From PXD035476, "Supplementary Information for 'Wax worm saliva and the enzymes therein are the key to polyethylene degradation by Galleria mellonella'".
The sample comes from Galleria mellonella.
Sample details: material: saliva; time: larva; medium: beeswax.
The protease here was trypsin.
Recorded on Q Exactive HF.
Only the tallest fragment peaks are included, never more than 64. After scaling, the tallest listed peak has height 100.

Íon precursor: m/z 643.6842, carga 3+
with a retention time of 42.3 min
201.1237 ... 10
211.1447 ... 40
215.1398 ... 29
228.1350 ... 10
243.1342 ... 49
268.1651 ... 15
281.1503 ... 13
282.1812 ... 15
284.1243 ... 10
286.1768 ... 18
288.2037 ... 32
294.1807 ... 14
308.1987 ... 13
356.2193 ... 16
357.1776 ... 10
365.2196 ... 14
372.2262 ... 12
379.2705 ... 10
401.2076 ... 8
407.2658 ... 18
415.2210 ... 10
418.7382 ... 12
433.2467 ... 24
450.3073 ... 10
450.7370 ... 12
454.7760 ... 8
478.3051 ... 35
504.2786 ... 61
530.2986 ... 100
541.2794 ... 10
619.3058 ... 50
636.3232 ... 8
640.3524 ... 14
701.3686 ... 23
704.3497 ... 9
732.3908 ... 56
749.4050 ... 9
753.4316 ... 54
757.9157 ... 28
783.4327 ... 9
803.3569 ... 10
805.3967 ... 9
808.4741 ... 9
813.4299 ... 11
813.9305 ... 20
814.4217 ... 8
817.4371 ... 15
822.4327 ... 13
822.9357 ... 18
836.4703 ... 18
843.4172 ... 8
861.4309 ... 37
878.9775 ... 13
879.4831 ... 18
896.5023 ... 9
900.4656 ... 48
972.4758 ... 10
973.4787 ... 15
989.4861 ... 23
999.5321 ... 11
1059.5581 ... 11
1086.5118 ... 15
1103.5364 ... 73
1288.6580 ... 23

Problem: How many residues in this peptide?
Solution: It has 16 residues.

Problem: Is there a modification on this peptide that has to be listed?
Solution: Yes; carbamidomethylation on K7.

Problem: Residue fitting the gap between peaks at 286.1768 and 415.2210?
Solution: Observed difference: 129.0442. Matching residue: glutamate (E). Residue mass: 129.0426.

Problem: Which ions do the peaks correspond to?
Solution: 288.2037 -> y2 +IR; 504.2786 -> y4 +SE; 619.3058 -> y5 +D; 732.3908 -> y6 +L; 861.4309 -> y7 +E; 989.4861 -> y8 +Q; 1103.5364 -> y9 +N; 1288.6580 -> y10 +K(cam); 701.3686 -> y11²⁺ +L; 757.9157 -> y12²⁺ +L; 822.4327 -> y13²⁺ +E; 878.9775 -> y14²⁺ +L; 286.1768 -> b3 +TAL; 415.2210 -> b4 +E; 843.4172 -> y7-H2O; 972.4758 -> y8-NH3; 1086.5118 -> y9-NH3; 636.3232 -> y10-NH3²⁺; 749.4050 -> y12-NH3²⁺; 813.4299 -> y13-H2O²⁺; 813.9305 -> y13-NH3²⁺; 268.1651 -> b3-H2O; 215.1398 -> internal LE-CO; 243.1342 -> internal LE; 356.2193 -> internal LEL; 822.9357 -> y13²⁺ 13C; 879.4831 -> y14²⁺ 13C

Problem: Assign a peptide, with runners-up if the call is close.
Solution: TALELLK(cam)NQELDSEIR
Estimated probability: 90%
Alternatives: none close

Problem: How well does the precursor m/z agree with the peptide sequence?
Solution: The theoretical value, m/z 643.6811, yields a relative error of +4.8 ppm.

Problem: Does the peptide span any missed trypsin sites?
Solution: Zero missed sites.

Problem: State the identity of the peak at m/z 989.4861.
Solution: Identity of m/z 989.4861: y8 - the last 8 residues (QELDSEIR), charge 1+.

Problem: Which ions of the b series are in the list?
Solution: b3 and b4.